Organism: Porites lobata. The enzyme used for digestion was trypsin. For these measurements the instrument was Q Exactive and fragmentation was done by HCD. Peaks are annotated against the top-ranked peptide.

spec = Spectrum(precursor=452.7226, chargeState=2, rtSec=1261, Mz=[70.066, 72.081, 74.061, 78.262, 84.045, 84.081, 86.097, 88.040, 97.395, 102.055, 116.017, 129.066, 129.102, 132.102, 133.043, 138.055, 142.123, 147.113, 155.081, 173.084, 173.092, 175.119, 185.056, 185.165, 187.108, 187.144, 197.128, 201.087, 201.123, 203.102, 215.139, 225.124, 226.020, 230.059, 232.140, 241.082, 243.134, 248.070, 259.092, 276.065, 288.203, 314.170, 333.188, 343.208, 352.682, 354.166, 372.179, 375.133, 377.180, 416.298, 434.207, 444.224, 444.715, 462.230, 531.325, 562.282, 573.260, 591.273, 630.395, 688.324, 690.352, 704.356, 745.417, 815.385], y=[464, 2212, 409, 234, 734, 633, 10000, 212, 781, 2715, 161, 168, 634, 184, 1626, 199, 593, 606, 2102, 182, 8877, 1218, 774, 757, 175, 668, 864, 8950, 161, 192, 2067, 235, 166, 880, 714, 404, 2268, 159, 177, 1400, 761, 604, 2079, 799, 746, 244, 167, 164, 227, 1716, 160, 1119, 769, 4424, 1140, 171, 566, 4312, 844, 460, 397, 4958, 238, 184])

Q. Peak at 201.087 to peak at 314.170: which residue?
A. With a residue mass of 113.084, leucine or isoleucine (L/I) matches the gap of 113.083.

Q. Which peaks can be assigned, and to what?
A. 86.097 -> immonium L/I; 201.087 -> b2; 173.092 -> a2; 704.356 -> y6; 462.230 -> y4; 591.273 -> y5; 102.055 -> immonium E; 243.134 -> EL internal; 333.188 -> y3; 215.139 -> EL-CO internal; 175.119 -> y1; 444.224 -> y4-H2O; 352.682 -> y6²⁺; 84.045 -> immonium E-H2O; 232.140 -> y2; 314.170 -> b3; 573.260 -> y5-H2O; 74.061 -> immonium T; 241.082 -> EE-H2O internal; 354.166 -> ELE-H2O internal; 225.124 -> EL-H2O internal; 815.385 -> y7-H2O; 259.092 -> EE internal; 372.179 -> ELE internal

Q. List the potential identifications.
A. AELEETGR (near certain)
Another precursor seems to contribute: C(+57.02)DVDIRK (2+, m/z 453.23): 147.113 -> y1; 276.065 -> b2; 375.133 -> b3; 416.298 -> y3; 531.325 -> y4; 630.395 -> y5; 745.417 -> y6